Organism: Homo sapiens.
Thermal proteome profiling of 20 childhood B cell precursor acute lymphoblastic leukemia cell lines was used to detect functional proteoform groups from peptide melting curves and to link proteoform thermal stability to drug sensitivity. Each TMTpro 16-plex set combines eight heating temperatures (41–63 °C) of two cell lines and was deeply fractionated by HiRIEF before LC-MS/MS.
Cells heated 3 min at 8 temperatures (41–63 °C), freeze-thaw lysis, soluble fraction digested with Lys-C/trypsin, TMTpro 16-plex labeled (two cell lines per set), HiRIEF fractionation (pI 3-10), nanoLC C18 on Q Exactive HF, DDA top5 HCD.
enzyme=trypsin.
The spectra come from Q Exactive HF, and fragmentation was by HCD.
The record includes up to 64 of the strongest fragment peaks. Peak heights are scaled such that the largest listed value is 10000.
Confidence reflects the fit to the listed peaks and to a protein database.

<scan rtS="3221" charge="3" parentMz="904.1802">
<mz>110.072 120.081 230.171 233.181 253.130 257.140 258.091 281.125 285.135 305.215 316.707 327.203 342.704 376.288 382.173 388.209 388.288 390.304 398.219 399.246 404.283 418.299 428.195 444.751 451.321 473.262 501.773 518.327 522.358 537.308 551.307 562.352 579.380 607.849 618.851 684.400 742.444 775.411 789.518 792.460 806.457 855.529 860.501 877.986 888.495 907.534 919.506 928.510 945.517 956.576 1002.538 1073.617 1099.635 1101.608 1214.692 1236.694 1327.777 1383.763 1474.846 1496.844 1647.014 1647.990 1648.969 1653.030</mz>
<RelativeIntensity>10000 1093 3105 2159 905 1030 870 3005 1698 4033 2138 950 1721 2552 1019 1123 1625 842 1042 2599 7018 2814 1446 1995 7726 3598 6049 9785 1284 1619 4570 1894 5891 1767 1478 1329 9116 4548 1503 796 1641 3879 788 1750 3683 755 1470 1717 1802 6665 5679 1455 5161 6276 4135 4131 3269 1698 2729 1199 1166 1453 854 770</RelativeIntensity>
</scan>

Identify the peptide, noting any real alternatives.
* [+304.2071]-VNPC[+57.0215]IGGVILFHE[+14.0157]TLYQK[+304.2071], 0.90

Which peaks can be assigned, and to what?
110.07 [imm. H], 518.33 [b2], 742.44 [y3], 451.32 [y1], 404.28 [b1], 956.58 [y5], 1101.61 [b8], 579.38 [y2], 1002.54 [b7], 1099.64 [y6], 775.41 [b4], 1214.69 [b9], 1236.69 [y7], 305.22 [tag ion], 855.53 [y4], 888.50 [b5], 1327.78 [b10], 281.13 [int(HE[+14.0157])], 1474.85 [b11], 376.29 [a1], 562.35 [y2-NH3], 945.52 [b6], 877.99 [b13²⁺], 928.51 [b14²⁺], 285.14 [int(FH)], 1383.76 [y8], 806.46 [b12²⁺], 618.85 [y7²⁺], 919.51 [b14-H2O²⁺], 1073.62 [a8], 428.20 [int(FHE[+14.0157])], 1496.84 [y9], 120.08 [imm. F], 398.22 [int(LFH)], 257.14 [int(FH-CO)], 382.17 [int(HE[+14.0157]T)], 327.20 [int(IGGV)], 253.13 [int(HE[+14.0157]-CO)], 258.09 [int(PC[+57.0215])], 860.50 [a5]

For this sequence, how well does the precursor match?
The theoretical value, m/z 904.1797, yields a relative error of +0.5 ppm.